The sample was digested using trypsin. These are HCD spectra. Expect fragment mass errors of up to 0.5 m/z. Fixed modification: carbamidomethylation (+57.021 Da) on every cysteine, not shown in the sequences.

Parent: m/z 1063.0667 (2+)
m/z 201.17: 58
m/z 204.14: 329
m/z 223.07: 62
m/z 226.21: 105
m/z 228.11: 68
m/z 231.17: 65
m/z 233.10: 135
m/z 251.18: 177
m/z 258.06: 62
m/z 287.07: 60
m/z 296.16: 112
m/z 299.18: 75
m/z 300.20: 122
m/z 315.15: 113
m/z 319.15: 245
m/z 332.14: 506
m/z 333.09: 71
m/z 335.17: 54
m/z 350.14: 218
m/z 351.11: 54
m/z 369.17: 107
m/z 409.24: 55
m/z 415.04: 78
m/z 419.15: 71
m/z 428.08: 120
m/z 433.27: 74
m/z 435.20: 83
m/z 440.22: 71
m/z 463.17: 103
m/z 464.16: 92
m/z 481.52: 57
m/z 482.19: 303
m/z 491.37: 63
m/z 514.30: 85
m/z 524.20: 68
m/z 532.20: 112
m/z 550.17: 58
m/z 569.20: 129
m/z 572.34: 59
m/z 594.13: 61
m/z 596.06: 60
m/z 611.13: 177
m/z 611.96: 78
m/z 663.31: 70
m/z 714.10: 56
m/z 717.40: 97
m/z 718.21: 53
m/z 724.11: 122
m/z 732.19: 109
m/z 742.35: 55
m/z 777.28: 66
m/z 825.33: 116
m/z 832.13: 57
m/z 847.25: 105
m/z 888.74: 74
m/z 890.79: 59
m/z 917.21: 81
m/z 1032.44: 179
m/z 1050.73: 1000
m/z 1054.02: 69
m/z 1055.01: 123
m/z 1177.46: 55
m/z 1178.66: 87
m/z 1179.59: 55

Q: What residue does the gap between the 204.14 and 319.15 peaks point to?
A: The gap equals 115.01 and corresponds to aspartate (D), which has a residue mass of 115.03.

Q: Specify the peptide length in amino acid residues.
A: It has 19 residues.

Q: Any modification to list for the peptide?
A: None.

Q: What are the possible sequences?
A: YSVLSLNLGKPQTLEYDGK [0.99]

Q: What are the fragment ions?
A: y2+ (204.14), a2+ (223.07), b2-H2O+ (233.10), b2+ (251.18), y3+ (319.15), b3-H2O+ (332.14), b3+ (350.14), b3+ M+1 (351.11), a4+ (435.20), b4+ (463.17), y4+ (482.19), b5-H2O+ (532.20), b5+ (550.17), y5-NH3+ (594.13), y5+ (611.13), y5+ M+1 (611.96), b6+ (663.31), y13++ (732.19), b7+ (777.28), y7+ (825.33), y15++ (832.13), y9-H2O+ (1032.44), prec-H2O++ (1054.02), prec-NH3++ (1055.01), y10+ (1178.66), y10+ M+1 (1179.59)

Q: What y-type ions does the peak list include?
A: y2, y3, y4, y5, y7, y10, y13 and y15.

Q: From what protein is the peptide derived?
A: Uncharacterized protein YflK (yflK, O34542), residues 6 to 24.

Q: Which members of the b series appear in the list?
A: b2, b3, b4, b5, b6 and b7.

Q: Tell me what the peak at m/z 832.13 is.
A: It is y15++ at m/z 832.13: the last 15 residues (SLNLGKPQTLEYDGK), charge 2+.